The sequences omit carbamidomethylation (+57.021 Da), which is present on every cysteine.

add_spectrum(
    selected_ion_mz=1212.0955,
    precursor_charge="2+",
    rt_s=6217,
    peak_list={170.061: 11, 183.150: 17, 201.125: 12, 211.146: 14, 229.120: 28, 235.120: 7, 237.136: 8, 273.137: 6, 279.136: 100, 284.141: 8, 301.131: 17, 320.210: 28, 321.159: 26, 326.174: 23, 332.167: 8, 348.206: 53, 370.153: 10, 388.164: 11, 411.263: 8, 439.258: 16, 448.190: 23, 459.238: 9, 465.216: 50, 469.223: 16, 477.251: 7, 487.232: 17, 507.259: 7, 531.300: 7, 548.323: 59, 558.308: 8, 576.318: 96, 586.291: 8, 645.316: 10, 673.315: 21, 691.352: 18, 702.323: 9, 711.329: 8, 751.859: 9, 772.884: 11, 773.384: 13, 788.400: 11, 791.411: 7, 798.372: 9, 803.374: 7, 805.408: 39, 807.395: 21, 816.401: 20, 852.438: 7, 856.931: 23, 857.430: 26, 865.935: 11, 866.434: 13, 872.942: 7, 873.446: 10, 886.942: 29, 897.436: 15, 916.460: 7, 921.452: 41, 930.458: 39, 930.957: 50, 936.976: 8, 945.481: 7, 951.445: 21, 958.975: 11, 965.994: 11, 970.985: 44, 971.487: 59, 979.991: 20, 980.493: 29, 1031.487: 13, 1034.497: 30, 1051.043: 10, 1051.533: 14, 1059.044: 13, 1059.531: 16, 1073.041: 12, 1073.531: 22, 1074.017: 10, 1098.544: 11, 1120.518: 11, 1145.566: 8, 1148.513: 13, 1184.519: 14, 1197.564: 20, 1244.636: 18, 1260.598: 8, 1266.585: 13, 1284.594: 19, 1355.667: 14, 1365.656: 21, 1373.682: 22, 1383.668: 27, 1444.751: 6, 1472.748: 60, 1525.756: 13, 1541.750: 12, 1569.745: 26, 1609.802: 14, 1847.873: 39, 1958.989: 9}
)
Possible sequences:
* VEPLHPDQDQTLVHYSVWPY: high
Mods: none
Formula: C113H159N27O33
Calculated mass: 2422.1594 Da
Precursor mass error: +7.0 ppm
Bond coverage: 15 of 19
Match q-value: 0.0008
Peptide ends: one end was not made by the enzyme
Stretches of unproven order: V1-E2, P6-D7, Q10-T11, P19-Y20
Peak labels:
- 279.136: y2
- 465.216: y3
- 951.445: y7
- 1847.873: y15
- 229.120: b2
- 326.174: b3
- 439.258: b4
- 576.318: b5
- 788.400: b7
- 916.460: b8
- 1031.487: b9
- 1260.598: b11
- 1373.682: b12
- 1472.748: b13
- 1609.802: b14
- 805.408: b14++
- 886.942: b15++
- 930.458: b16++
- 1958.989: b17
- 979.991: b17++
- 1073.041: b18++
- 558.308: b5-H2O
- 1355.667: b12-H2O
- 921.452: b16-H2O++
- 970.985: b17-H2O++
- 971.487: b17-NH3++
- 201.125: a2
- 411.263: a4
- 548.323: a5
- 1444.751: a13
- 183.150: int(PL-CO)
- 211.146: int(PL)
- 235.120: int(HP)
- 237.136: int(VH)
- 273.137: int(HY-CO)
- 284.141: int(WP)
- 301.131: int(HY)
- 348.206: int(PLH)
- 370.153: int(HYS-H2O)
- 388.164: int(HYS)
- 477.251: int(EPLH)
- 487.232: int(VHYS)
- 930.957: b16++ 13C
- 980.493: b17++ 13C

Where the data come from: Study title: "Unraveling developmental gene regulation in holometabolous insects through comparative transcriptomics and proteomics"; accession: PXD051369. Species of origin: Bombyx mori. Sample conditions: material: whole animal; time: egg, freshly laid (white); stage: egg. The peptides result from digestion with trypsin. For these measurements the instrument was Orbitrap Exploris 480 and fragmentation was done by HCD.